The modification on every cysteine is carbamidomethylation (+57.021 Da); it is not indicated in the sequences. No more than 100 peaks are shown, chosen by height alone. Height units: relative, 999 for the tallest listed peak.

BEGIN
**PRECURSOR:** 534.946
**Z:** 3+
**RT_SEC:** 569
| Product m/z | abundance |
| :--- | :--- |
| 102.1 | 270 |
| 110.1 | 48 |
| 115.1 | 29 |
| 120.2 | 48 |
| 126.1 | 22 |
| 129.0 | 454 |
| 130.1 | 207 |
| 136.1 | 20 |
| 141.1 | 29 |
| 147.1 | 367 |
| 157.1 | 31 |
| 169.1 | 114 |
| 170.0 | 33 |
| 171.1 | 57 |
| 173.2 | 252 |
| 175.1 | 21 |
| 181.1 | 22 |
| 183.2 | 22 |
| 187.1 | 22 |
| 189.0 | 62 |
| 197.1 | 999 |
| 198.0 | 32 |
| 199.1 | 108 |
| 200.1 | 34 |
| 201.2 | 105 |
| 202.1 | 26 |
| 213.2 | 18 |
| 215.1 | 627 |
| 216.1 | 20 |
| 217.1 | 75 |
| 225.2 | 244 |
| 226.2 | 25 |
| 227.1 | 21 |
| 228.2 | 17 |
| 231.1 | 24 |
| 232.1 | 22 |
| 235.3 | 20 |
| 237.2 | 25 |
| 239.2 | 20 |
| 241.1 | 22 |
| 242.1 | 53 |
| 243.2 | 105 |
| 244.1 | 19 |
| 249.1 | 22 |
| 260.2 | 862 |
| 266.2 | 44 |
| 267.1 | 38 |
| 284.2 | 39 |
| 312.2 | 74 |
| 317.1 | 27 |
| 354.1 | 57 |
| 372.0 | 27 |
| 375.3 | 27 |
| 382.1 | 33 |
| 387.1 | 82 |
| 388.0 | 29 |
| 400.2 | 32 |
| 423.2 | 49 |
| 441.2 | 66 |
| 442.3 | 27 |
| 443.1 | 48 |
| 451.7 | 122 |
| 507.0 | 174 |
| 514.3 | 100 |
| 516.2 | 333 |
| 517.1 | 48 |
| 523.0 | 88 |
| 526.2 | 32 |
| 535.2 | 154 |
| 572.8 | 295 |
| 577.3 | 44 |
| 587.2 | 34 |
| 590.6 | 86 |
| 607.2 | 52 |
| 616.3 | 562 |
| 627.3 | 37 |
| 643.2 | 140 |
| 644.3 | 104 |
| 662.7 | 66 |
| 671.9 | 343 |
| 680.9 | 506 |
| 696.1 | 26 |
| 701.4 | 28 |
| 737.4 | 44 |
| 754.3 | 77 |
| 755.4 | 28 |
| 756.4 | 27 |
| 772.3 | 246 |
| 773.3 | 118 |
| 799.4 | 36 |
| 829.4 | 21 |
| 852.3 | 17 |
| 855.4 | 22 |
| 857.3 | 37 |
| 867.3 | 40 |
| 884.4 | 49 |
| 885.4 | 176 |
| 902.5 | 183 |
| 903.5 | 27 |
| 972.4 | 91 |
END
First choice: EIESLEEERLDLK
Match confidence: very strong
Modifications: none | Monoisotopic mass: 1601.8148 Da | Backbone bonds with an ion: 9 of 12 | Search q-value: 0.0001 | Measured neutral mass: 1601.816 Da | Stretches of unproven order: E1-I2, E8-L10
Marked peaks: 102.1 (a_1); 129.0 (y_1-H2O); 147.1 (y_1); 215.1 (a_2); 225.2 (b_2-H2O); 243.2 (b_2 or y_2-NH3); 260.2 (y_2); 375.3 (y_3); 387.1 (y_6^2); 441.2 (b_4-H2O); 442.3 (b_4-H2O 13C); 451.7 (y_7^2); 516.2 (y_8^2); 572.8 (y_9^2); 616.3 (y_10^2); 671.9 (y_11-H2O^2 or b_11^2); 680.9 (y_11^2); 701.4 (b_6); 885.4 (y_7-NH3); 902.5 (y_7); 903.5 (y_7 13C)

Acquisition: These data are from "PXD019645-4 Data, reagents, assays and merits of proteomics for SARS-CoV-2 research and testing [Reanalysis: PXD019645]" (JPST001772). Spectral libraries for DIA and PRM assays of viral proteins were also generated. Enzymatic digestion was performed using trypsin. Data were collected on Orbitrap Fusion Lumos. Low-resolution MS/MS; allow 0.5 m/z on fragment masses.